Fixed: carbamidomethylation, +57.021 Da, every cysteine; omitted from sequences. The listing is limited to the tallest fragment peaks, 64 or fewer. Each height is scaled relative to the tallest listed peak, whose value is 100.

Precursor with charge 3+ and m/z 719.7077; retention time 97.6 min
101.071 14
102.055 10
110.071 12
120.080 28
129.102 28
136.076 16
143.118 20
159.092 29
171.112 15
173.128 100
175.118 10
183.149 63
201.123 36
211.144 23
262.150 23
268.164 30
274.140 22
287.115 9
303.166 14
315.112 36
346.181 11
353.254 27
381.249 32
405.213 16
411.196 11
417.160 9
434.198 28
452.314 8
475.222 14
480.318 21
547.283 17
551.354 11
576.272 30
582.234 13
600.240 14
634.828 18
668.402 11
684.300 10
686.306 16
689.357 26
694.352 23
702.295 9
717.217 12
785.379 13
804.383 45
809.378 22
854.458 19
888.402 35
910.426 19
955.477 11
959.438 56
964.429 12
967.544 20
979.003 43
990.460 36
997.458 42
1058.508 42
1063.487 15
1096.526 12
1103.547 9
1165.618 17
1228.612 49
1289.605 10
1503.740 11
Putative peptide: TVPDKLTLGELWDLTEGNR
Conf.: 0.99
Modifications: none
Formula: C95H153N25O32
Precursor mass error: -4.7 ppm
Intensity explained: 30%
Bond coverage: 11 of 18
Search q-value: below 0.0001
Measured neutral mass: 2156.101 Da
Annotated peaks:
101.071 14 ?
102.055 10 immonium E
110.071 12 ?
120.080 28 ?
129.102 28 ?
136.076 16 ?
143.118 20 ?
159.092 29 immonium W
171.112 15 ?
173.128 100 a2
175.118 10 y1
183.149 63 ?
201.123 36 b2
211.144 23 ?
262.150 23 b5-H2O++
268.164 30 ?
274.140 22 ?
287.115 9 ?
303.166 14 ?
315.112 36 ?
346.181 11 y3
353.254 27 ?
381.249 32 ?
405.213 16 ?
411.196 11 ?
417.160 9 ?
434.198 28 ?
452.314 8 ?
475.222 14 y4
480.318 21 ?
547.283 17 ?
551.354 11 ?
576.272 30 y5
582.234 13 ?
600.240 14 ?
634.828 18 ?
668.402 11 ?
684.300 10 ?
686.306 16 ?
689.357 26 y6
694.352 23 ?
702.295 9 ?
717.217 12 ?
785.379 13 ?
804.383 45 y7
809.378 22 ?
854.458 19 ?
888.402 35 ?
910.426 19 ?
955.477 11 ?
959.438 56 ?
964.429 12 ?
967.544 20 ?
979.003 43 y17++
990.460 36 y8
997.458 42 ?
1058.508 42 ?
1063.487 15 ?
1096.526 12 ?
1103.547 9 y9
1165.618 17 ?
1228.612 49 ?
1289.605 10 y11
1503.740 11 y13
Further peaks fit a co-eluting peptide: GILGYTEDDVVSTDFIGDSR, 3+, precursor 720.34. Ions: b2 171.112, y4 434.198, y5 547.283, y6 694.352, y7 809.378, y8 910.426, b9 964.429, y9 997.458, b10 1063.487, y10 1096.526

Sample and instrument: The protease used was trypsin. Instrument = Orbitrap Exploris 480; fragmentation = HCD.